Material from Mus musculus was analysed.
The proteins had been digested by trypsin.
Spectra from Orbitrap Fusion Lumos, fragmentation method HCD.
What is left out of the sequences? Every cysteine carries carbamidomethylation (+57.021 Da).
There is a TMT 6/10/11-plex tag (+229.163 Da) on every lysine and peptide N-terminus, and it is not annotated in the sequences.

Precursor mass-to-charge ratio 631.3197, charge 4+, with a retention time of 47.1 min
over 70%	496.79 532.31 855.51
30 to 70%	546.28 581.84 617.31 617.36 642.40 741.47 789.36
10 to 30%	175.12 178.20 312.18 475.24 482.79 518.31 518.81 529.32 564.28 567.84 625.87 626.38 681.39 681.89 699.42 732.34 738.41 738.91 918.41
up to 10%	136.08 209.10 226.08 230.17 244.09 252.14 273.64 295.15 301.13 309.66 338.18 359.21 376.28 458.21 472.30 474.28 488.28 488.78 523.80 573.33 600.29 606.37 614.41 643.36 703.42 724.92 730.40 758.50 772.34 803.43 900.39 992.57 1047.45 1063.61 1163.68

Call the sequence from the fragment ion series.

Precursor m/z 631.3197, charge 4+, neutral mass 2521.250 Da.

y series read C-terminus first; origin at water plus a proton (19.018):
y1 175.12: +156.10 = R
y2 312.18: +137.06 = H
y3 475.24: +163.06 = Y
y4 546.28: +71.04 = A
y5 617.31: +71.03 = A
y6 732.34: +115.03 = perhaps D
y7 789.36: +57.02 = G
y8 918.41: +129.05 = E
y9 1047.45: +129.04 = E
Remainder from the last y ion to MH+: 1474.81 = a stretch that the mass alone does not identify

The b ions, taken from the N-terminus, build up from a proton (1.007):
b1 359.21: +358.20 = E with the terminal +229.16
b2 472.30: +113.09 = L/I
b3 529.32: +57.02 = G
b4 642.40: +113.08 = L/I
b5 741.47: +99.07 = V
b6 855.51: +114.04 = N
b7 992.57: +137.06 = H
b8 1063.61: +71.04 = A

b 1063.61 plus y 1047.45 differs from the neutral mass plus two protons by 412.20 = a stretch that the mass alone does not identify

These steps get as far as ELGLVNHA[412.20]EEG[115.03]AAYHR, leaving the gaps open. Leu and Ile weigh the same, so both are written L.

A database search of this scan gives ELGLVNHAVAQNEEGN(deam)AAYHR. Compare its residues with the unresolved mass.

412.20: VAQN, 412.207 by calculation
115.03: N(deam), 115.027 by calculation
Calculated mass 2521.251 Da; observed 2521.250 Da.

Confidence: 0.99
Peak labels: 136.08 (Imm-Y), 175.12 (y1), 209.10 (internal-HA), 226.08 (internal-NE-H2O), 230.17 (cleaved tag), 244.09 (internal-NE), 273.64 (y4++), 295.15 (y2-NH3), 301.13 (internal-YH), 312.18 (y2), 359.21 (b1), 458.21 (y3-NH3), 472.30 (b2), 475.24 (y3), 488.28 (b7-NH3++), 488.78 (b7-NH3++ isotope), 496.79 (b7++), 523.80 (b8-NH3++), 529.32 (b3), 532.31 (b8++), 546.28 (y4), 573.33 (b9-NH3++), 581.84 (b9++), 600.29 (y5-NH3), 614.41 (a4), 617.31 (y5), 617.36 (b10++), 642.40 (b4), 681.39 (b11++), 681.89 (b11++ isotope), 732.34 (y6), 738.41 (b12++), 738.91 (b12++ isotope), 741.47 (b5), 772.34 (y7-NH3), 789.36 (y7), 855.51 (b6), 900.39 (y8-H2O), 918.41 (y8), 992.57 (b7), 1047.45 (y9), 1063.61 (b8)